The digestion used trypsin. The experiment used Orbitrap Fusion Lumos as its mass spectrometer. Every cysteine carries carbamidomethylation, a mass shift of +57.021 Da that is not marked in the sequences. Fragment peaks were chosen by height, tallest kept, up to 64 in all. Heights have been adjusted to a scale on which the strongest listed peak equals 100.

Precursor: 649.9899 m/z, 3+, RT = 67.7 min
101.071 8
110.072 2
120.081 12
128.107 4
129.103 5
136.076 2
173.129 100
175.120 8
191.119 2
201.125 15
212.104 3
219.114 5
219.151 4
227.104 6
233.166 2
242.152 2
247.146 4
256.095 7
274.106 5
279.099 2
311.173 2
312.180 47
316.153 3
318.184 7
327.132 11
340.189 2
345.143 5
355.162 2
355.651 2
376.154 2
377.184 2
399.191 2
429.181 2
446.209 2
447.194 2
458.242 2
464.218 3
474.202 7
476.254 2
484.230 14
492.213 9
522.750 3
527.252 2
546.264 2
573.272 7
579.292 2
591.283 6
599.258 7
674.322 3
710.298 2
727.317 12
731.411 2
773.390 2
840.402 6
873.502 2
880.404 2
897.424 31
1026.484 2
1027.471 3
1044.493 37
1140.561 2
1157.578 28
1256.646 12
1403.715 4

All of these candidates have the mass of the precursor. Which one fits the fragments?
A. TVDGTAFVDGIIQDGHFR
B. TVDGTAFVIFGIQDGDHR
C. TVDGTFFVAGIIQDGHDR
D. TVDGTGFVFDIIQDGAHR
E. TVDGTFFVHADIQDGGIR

The peptide is TVDGTAFVIFGIQDGDHR (B). A count of matched b and y ions gives 7 for A, 15 for B, 7 for C, 4 for D and 3 for E.

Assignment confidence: very high
Labelled peaks:
101.07: imm. Q
110.07: imm. H
120.08: imm. F
173.13: a2+
175.12: y1+
191.12: internal AF-CO
201.13: b2+
219.11: internal AF
219.15: internal FV-CO
242.15: internal IQ
247.15: internal FV
256.10: internal DGT-H2O
274.11: internal DGT
312.18: y2+
316.15: b3+
318.18: internal AFV
345.14: internal DGTA
355.16: b4-H2O+
355.65: y6-NH3++
377.18: internal GTAF
484.23: y4+
522.75: y9++
527.25: b6-H2O+
579.29: y10++
599.26: y5+
674.32: b7-H2O+
727.32: y6+
773.39: b8-H2O+
840.40: y7+
880.40: y8-NH3+
897.42: y8+
1026.48: y9-H2O+
1027.47: y9-NH3+
1044.49: y9+
1140.56: y10-NH3+
1157.58: y10+
1256.65: y11+
1403.72: y12+